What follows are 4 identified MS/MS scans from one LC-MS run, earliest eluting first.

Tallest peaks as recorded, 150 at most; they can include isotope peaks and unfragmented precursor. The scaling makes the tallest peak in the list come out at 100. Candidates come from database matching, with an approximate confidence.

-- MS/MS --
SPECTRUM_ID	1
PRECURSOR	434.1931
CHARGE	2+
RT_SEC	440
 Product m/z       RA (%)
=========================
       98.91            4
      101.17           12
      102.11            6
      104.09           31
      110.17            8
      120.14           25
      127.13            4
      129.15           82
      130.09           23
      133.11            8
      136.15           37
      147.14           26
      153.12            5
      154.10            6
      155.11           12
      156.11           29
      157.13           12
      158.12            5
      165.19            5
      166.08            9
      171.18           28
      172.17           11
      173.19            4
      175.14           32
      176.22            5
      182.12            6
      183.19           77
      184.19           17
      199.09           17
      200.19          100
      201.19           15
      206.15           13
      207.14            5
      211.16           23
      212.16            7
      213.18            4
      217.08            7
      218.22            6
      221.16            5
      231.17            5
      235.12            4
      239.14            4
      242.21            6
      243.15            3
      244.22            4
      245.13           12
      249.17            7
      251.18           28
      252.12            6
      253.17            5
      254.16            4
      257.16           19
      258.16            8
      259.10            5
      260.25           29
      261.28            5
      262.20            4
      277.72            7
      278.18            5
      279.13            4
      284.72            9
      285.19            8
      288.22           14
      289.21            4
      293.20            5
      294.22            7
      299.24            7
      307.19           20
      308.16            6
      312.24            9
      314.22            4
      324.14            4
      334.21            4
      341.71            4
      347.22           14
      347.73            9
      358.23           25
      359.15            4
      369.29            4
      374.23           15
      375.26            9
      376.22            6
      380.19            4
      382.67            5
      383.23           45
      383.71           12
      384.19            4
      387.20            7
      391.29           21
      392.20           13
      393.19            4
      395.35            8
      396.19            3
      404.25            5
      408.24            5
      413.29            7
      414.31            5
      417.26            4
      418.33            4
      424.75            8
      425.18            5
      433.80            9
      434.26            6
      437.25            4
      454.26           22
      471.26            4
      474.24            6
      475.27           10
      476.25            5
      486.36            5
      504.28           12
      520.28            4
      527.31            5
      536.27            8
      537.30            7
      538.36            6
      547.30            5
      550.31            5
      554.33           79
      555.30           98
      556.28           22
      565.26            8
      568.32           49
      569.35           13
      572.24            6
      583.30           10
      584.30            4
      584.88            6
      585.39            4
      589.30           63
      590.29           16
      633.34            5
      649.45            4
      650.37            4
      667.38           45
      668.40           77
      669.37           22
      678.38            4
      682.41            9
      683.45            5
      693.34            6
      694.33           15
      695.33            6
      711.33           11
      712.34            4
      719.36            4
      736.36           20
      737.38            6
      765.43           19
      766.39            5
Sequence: MFNANDR (prob. 0.90)
Modified residues: none; Calculated mass: 866.3705 Da; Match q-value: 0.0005; Protein: pyruvate, phosphate dikinase (Nmar_0951, A9A2D6); Precursor neutral mass: 866.372 Da
Fragment matches: 175.14 -> y(1) | 404.25 -> y(3) | 475.27 -> y(4) | 589.30 -> y(5) | 736.36 -> y(6) | 693.34 -> b(6) | 251.18 -> a(2) | 120.14 -> imm F | 590.29 -> y(5) iso1 | 737.38 -> y(6) iso1

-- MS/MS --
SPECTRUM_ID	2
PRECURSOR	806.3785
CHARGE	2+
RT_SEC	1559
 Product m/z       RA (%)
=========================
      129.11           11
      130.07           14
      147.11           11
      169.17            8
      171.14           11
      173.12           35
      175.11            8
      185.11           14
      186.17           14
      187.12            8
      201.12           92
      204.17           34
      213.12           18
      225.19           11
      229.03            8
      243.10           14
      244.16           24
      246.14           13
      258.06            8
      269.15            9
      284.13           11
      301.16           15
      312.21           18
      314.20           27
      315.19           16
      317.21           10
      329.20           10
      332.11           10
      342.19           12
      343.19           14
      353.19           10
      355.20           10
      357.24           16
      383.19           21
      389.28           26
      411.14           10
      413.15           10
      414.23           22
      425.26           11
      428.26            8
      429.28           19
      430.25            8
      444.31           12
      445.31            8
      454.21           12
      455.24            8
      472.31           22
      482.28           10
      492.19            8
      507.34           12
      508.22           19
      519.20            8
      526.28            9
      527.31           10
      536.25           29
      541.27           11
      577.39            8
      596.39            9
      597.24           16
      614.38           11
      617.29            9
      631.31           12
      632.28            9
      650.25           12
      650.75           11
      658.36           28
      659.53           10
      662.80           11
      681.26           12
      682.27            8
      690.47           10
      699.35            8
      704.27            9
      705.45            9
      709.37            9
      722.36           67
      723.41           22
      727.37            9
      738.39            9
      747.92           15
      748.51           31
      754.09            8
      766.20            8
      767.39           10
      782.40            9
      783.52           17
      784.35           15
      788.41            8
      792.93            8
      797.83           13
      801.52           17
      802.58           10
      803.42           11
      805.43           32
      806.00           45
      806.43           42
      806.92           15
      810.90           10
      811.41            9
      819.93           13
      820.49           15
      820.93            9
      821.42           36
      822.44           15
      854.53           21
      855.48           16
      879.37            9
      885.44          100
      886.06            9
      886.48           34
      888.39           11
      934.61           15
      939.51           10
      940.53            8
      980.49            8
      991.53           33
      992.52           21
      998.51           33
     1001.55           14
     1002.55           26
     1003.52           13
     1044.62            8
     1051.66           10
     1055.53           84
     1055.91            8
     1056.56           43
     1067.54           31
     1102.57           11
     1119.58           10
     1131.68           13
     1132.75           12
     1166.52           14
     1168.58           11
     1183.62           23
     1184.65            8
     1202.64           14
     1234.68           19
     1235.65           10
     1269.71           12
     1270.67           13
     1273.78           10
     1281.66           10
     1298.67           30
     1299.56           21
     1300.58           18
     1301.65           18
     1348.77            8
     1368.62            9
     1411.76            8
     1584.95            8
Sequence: AELDQGLYWM[+15.9949]GQGK (prob. 0.99)
Modified residues: oxidation on M10; Calculated mass: 1610.7399 Da; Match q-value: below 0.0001; Protein: Alcohol dehydrogenase zinc-binding domain protein (Nmar_1622, A9A640); Precursor neutral mass: 1610.742 Da
Fragment matches: 147.11 -> y(1) | 204.17 -> y(2) | 332.11 -> y(3) | 389.28 -> y(4) | 536.25 -> y(5) | 722.36 -> y(6) | 885.44 -> y(7) | 998.51 -> y(8) | 1055.53 -> y(9) | 1183.62 -> y(10) | 1298.67 -> y(11) | 1411.76 -> y(12) | 201.12 -> b(2) | 314.20 -> b(3) | 429.28 -> b(4) | 614.38 -> b(6) | 727.37 -> b(7) | 129.11 -> y(1)-H2O | 130.07 -> y(1)-NH3 | 519.20 -> y(5)-NH3 | 1166.52 -> y(10)-NH3 | 411.14 -> b(4)-H2O | 596.39 -> b(6)-H2O | 597.24 -> b(6)-NH3 | 709.37 -> b(7)-H2O | 173.12 -> a(2) | 699.35 -> a(7) | 723.41 -> y(6) iso1 | 1184.65 -> y(10) iso1 | 1299.56 -> y(11) iso1

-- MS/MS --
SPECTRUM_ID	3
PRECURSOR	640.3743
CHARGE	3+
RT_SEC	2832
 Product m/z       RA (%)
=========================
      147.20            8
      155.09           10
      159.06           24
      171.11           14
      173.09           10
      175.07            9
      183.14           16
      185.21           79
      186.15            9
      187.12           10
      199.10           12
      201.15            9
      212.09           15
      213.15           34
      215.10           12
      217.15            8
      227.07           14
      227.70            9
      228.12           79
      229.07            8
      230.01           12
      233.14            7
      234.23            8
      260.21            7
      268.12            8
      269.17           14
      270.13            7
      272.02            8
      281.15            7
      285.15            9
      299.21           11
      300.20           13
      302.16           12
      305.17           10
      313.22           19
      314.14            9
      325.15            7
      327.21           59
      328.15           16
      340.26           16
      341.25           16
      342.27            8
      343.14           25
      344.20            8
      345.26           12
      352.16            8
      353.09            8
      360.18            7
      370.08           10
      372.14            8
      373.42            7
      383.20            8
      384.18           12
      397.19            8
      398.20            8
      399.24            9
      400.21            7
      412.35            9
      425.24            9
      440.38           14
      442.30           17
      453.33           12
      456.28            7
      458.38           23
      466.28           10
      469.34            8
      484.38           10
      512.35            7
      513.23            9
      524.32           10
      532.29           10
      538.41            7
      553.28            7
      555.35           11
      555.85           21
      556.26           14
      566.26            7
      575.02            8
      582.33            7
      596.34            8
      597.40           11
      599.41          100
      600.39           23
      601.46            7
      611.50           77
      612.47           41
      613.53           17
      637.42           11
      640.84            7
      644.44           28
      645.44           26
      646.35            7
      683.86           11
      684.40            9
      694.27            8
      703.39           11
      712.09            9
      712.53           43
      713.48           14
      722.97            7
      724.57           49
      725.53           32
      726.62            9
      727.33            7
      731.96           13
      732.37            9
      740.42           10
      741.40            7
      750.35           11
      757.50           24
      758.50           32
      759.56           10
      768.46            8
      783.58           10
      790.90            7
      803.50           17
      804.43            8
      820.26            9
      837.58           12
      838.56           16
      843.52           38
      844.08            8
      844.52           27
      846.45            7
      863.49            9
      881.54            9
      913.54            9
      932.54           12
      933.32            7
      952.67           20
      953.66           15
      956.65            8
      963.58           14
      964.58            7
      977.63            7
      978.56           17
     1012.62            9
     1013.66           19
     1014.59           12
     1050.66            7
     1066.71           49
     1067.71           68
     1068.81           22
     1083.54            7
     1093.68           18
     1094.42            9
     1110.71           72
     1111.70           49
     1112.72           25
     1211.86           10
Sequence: GAVVIGPNTPGIMIPELIK (prob. 0.99)
Modified residues: none; Calculated mass: 1918.0962 Da; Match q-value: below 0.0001; Protein: Succinate--CoA ligase [ADP-forming] subunit alpha (sucD, A9A4P2); Precursor neutral mass: 1918.101 Da
Fragment matches: 147.20 -> y(1) | 260.21 -> y(2) | 373.42 -> y(3) | 599.41 -> y(5) | 712.53 -> y(6) | 843.52 -> y(7) | 956.65 -> y(8) | 1013.66 -> y(9) | 1110.71 -> y(10) | 555.85 -> y(10)++ | 712.09 -> y(13)++ | 740.42 -> y(14)++ | 846.45 -> y(16)++ | 228.12 -> b(3) | 327.21 -> b(4) | 440.38 -> b(5) | 963.58 -> b(11) | 582.33 -> y(5)-NH3 | 412.35 -> a(5) | 469.34 -> a(6) | 600.39 -> y(5) iso1 | 713.48 -> y(6) iso1 | 964.58 -> b(11) iso1 | 1014.59 -> y(9) iso1 | 1111.70 -> y(10) iso1

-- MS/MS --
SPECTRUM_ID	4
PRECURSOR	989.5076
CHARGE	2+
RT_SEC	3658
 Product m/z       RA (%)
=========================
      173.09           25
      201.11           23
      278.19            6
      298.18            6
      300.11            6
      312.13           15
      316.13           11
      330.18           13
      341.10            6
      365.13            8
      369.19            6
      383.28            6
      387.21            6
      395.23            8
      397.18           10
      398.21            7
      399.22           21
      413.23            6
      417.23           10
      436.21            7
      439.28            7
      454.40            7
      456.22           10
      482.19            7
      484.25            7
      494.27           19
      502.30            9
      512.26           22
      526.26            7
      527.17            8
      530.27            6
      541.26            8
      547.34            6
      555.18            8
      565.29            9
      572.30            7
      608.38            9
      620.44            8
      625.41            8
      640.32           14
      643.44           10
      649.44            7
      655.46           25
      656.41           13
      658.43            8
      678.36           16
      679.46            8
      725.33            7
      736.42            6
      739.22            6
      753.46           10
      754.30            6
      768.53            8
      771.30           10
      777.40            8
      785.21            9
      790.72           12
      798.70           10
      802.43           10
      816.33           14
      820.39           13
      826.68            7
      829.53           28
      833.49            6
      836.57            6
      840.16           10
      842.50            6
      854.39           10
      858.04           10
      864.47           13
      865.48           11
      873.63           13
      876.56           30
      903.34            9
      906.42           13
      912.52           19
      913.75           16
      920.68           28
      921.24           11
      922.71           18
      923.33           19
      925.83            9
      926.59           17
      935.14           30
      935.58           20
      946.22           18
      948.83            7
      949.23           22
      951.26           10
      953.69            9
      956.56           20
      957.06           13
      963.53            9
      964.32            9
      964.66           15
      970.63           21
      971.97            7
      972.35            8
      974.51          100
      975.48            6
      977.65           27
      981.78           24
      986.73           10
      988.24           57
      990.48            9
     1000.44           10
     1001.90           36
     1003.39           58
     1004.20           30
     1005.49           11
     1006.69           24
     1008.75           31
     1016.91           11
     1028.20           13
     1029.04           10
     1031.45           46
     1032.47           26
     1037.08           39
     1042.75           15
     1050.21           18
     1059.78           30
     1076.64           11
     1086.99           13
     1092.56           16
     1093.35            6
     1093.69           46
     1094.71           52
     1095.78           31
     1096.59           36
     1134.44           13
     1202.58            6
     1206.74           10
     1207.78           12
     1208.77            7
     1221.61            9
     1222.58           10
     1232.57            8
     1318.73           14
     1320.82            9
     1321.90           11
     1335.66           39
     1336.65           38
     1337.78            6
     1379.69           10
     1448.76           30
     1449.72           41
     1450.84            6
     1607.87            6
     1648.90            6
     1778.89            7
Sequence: TVESIINEEVSVLEASMK (prob. 0.90)
Modified residues: none; Calculated mass: 1976.9976 Da; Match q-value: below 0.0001; Protein: Glutamyl-tRNA reductase (hemA, A9A1Z3); Precursor neutral mass: 1977.001 Da
Fragment matches: 278.19 -> y(2) | 365.13 -> y(3) | 436.21 -> y(4) | 565.29 -> y(5) | 678.36 -> y(6) | 777.40 -> y(7) | 864.47 -> y(8) | 963.53 -> y(9) | 482.19 -> y(9)++ | 1092.56 -> y(10) | 1221.61 -> y(11) | 1335.66 -> y(12) | 1448.76 -> y(13) | 1648.90 -> y(15) | 201.11 -> b(2) | 330.18 -> b(3) | 417.23 -> b(4) | 530.27 -> b(5) | 643.44 -> b(6) | 312.13 -> b(3)-H2O | 399.22 -> b(4)-H2O | 512.26 -> b(5)-H2O | 625.41 -> b(6)-H2O | 739.22 -> b(7)-H2O | 1096.59 -> b(10)-H2O | 173.09 -> a(2) | 502.30 -> a(5) | 679.46 -> y(6) iso1 | 1336.65 -> y(12) iso1

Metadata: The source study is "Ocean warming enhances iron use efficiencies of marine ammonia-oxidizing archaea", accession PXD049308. Organism of origin: Nitrosopumilus maritimus SCM1. Mid-exponential cells; proteins extracted by modified bead-beating method, trypsin digested; LC-MS/MS on Dionex nanoLC coupled to Thermo Orbitrap Fusion. Experimental condition: strain: SCM1; material: whole cells; medium: trace metal clean medium with 1 mM ammonia. Digestion protease: trypsin. Mass spectrometer used: Orbitrap Fusion. Low-resolution MS/MS; allow 0.5 m/z on fragment masses.